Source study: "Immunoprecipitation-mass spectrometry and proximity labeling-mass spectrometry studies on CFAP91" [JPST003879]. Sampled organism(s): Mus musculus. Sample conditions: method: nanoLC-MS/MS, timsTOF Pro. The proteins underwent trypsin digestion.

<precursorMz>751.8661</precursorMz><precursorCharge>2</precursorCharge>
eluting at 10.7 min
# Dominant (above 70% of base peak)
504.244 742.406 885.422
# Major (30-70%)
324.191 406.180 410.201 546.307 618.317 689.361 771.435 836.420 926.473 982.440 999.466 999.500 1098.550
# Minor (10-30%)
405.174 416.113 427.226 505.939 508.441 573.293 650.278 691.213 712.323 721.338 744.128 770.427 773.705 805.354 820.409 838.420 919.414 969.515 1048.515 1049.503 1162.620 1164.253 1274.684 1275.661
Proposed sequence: [Carbamidomethyl]-FAEVYFAQSQQK [less likely]; FAE[Carbamidomethyl]VYFAQSQQK [less likely]
Assignments (first sequence):
405.174,b3
410.201,y7-NH3^2
504.244,b4
618.317,y5
689.361,y6
836.420,y7
885.422,b7
999.500,y8
1098.550,y9